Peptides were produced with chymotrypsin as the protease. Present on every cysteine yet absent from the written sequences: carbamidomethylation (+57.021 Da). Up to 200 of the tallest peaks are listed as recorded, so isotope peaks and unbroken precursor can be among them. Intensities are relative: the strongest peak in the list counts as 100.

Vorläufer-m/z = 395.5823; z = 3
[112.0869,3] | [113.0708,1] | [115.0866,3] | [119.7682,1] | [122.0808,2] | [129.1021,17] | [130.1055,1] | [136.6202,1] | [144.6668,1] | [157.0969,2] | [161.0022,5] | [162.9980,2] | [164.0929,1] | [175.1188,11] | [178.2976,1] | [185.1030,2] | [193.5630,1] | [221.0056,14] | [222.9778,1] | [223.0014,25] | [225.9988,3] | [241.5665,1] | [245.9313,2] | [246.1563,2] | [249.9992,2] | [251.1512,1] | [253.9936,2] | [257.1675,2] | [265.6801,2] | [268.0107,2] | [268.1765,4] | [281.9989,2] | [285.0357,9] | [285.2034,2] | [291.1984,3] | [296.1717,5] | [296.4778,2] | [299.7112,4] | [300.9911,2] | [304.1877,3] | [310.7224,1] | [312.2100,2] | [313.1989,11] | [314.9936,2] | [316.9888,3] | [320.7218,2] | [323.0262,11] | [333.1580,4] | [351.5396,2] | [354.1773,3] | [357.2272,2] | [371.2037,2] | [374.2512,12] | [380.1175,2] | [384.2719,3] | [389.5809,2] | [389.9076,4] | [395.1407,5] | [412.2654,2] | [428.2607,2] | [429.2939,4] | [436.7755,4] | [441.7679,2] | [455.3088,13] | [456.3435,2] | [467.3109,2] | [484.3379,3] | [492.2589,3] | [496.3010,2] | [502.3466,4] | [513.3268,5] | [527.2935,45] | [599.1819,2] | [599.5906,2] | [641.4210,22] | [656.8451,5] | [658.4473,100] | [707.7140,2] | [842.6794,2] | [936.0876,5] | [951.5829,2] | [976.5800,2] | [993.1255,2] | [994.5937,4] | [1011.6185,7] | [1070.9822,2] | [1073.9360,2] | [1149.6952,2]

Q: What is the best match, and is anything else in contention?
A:
1. GVRVDKRKAR [99%]

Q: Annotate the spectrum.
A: 112.0869 -> imm R-NH3 | 129.1021 -> a2+ | 130.1055 -> a2+ 13C | 157.0969 -> b2+ | 175.1188 -> y1+ | 246.1563 -> y2+ | 257.1675 -> y4-NH3++ | 265.6801 -> y4++ | 285.2034 -> a3+ | 296.1717 -> b3-NH3+ | 313.1989 -> b3+ | 357.2272 -> y3-NH3+ | 371.2037 -> int(RVD) | 374.2512 -> y3+ | 384.2719 -> a4+ | 389.5809 -> prec-H2O+++ | 389.9076 -> prec-NH3+++ | 412.2654 -> b4+ | 428.2607 -> y7-NH3++ | 436.7755 -> y7++ | 484.3379 -> int(KRKA) | 513.3268 -> y4-NH3+ | 527.2935 -> b5+ | 641.4210 -> y5-NH3+ | 658.4473 -> y5+ | 1011.6185 -> y8-NH3+

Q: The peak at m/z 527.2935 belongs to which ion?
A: That peak, m/z 527.2935, is b5+: the first 5 residues (GVRVD), charge 1+.

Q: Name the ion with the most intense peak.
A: The identity of the m/z 658.4473 peak is y5+: the last 5 residues (KRKAR), charge 1+.

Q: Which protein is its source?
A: Mitochondrial Ribosomal Protein, Small (mrps-22, Q9U3Q0), residues 340 to 349.